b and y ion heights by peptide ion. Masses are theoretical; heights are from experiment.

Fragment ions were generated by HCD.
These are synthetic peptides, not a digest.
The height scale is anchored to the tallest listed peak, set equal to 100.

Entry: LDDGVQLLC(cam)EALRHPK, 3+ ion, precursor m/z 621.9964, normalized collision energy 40
147.113 72 y(1)
191.116 12 y(3)++
229.118 36 b(2)
244.166 100 y(2)
269.166 6 y(4)++
344.145 11 b(3)
381.224 12 y(3)
500.235 5 b(5)
505.764 9 y(8)++
537.326 16 y(4)
562.306 8 y(9)++
618.848 13 y(10)++
650.410 7 y(5)
682.877 16 y(11)++
721.447 17 y(6)
732.411 10 y(12)++
760.922 9 y(13)++
818.435 9 y(14)++
850.489 18 y(7)
875.949 10 y(15)++
1010.520 40 y(8)
1123.604 27 y(9)
1236.688 18 y(10)
1364.747 7 y(11)

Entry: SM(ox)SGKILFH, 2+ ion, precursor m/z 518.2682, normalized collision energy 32
156.077 100 y(1)
235.075 19 b(2)
303.145 26 y(2)
322.107 4 b(3)
329.208 1 y(5)++
357.719 2 y(6)++
367.199 1 b(7)++
379.128 2 b(4)
401.235 13 y(7)++
416.229 15 y(3)
474.752 10 y(8)++
507.223 4 b(5)
529.313 12 y(4)
620.307 6 b(6)
657.408 3 y(5)
714.430 10 y(6)
733.391 6 b(7)
801.462 29 y(7)
880.460 7 b(8)

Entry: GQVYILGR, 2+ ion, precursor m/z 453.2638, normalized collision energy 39
175.119 26 y(1)
186.087 100 b(2)
229.658 1 y(4)++
232.140 17 y(2)
285.156 9 b(3)
345.224 33 y(3)
458.309 44 y(4)
621.372 81 y(5)
720.440 49 y(6)

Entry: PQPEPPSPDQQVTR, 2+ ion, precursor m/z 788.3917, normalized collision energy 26
175.119 2 y(1)
226.119 80 b(2)
276.167 1 y(2)
323.171 1 b(3)
452.214 30 b(4)
503.294 1 y(4)
514.262 1 y(9)++
549.267 1 b(5)
562.788 100 y(10)++
631.352 6 y(5)
675.836 57 y(12)++
733.352 2 b(7)
739.865 4 y(13)++
843.432 4 y(7)
930.464 2 y(8)
945.431 2 b(9)
1027.517 7 y(9)
1124.569 48 y(10)
1253.612 2 y(11)
1350.665 45 y(12)

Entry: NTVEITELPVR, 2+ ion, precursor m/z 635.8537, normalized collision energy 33
175.119 10 y(1)
216.098 52 b(2)
274.187 1 y(2)
315.166 18 b(3)
357.711 1 y(6)++
371.240 25 y(3)
414.253 1 y(7)++
444.209 17 b(4)
484.324 31 y(4)
557.293 1 b(5)
613.367 20 y(5)
714.414 72 y(6)
827.499 57 y(7)
956.541 100 y(8)
1055.609 44 y(9)
1156.657 1 y(10)

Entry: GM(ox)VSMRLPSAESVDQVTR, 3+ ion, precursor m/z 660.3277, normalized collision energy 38
175.119 61 y(1)
205.064 81 b(2)
276.167 21 y(2)
304.133 6 b(3)
339.657 4 b(6)++
375.235 12 y(3)
503.294 98 y(4)
594.796 4 y(11)++
618.321 68 y(5)
651.338 5 y(12)++
678.306 16 b(6)
717.389 24 y(6)
729.389 6 y(13)++
791.390 7 b(7)
794.909 25 y(14)++
804.421 75 y(7)
838.425 100 y(15)++
887.959 92 y(16)++
888.443 72 b(8)
933.464 27 y(8)
1004.501 12 y(9)
1091.533 23 y(10)
1188.585 36 y(11)
1301.670 10 y(12)

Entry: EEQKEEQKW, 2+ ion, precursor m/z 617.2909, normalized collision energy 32
205.097 70 y(1)
259.092 41 b(2)
333.192 100 y(2)
360.172 4 y(5)++
387.151 34 b(3)
424.219 8 y(6)++
461.251 23 y(3)
488.248 27 y(7)++
515.246 85 b(4)
552.770 16 y(8)++
590.293 26 y(4)
644.289 34 b(5)
719.336 54 y(5)
773.331 44 b(6)
847.431 67 y(6)
901.390 47 b(7)
975.489 21 y(7)
1029.485 29 b(8)

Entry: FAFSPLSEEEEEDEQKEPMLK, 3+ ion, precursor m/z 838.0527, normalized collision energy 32
147.113 24 y(1)
219.113 100 b(2)
260.197 25 y(2)
366.181 23 b(3)
391.237 4 y(3)
453.213 11 b(4)
488.290 93 y(4)
559.282 3 y(9)++
617.333 20 y(5)
623.803 2 y(10)++
663.350 2 b(6)
688.324 5 y(11)++
745.428 12 y(6)
752.845 7 y(12)++
817.367 7 y(13)++
873.486 5 y(7)
881.888 8 y(14)++
925.404 38 y(15)++
981.946 13 y(16)++
1002.529 13 y(8)
1030.472 59 y(17)++
1073.988 19 y(18)++
1117.556 12 y(9)
1147.523 8 y(19)++
1246.598 10 y(10)
1375.641 12 y(11)
1504.684 8 y(12)

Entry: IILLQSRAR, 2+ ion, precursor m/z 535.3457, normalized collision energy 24
175.119 67 y(1)
227.175 85 b(2)
340.259 62 b(3)
422.262 100 y(7)++
478.804 28 y(8)++
843.516 23 y(7)
895.572 56 b(8)

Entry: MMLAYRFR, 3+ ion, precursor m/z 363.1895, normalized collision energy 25
175.119 4 y(1)
263.088 1 b(2)
321.180 1 y(4)++
322.187 1 y(2)
356.698 9 y(5)++
413.240 66 y(6)++
478.760 100 y(7)++

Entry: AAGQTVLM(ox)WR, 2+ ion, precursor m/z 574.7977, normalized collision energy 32
143.081 46 b(2)
175.119 18 y(1)
200.103 10 b(3)
328.162 12 b(4)
361.198 26 y(2)
429.209 5 b(5)
508.234 36 y(3)
621.318 96 y(4)
720.386 54 y(5)
821.434 100 y(6)
1006.514 25 y(8)

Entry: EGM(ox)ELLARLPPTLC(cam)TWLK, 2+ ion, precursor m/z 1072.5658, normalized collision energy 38
147.113 88 y(1)
187.071 10 b(2)
260.197 100 y(2)
334.107 34 b(3)
446.276 51 y(3)
463.149 9 b(4)
547.324 42 y(4)
707.354 28 y(5)
916.456 37 b(8)
1029.540 74 b(9)
1115.592 57 y(9)
1455.814 9 y(12)

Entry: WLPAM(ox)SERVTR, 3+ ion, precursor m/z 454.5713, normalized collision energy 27
175.119 1 y(1)
266.172 1 y(4)++
276.167 1 y(2)
300.171 5 b(2)
374.209 1 y(6)++
375.235 1 y(3)
447.727 1 y(7)++
468.261 1 b(4)
483.245 4 y(8)++
531.772 100 y(9)++
588.314 7 y(10)++
615.296 1 b(5)
747.411 1 y(6)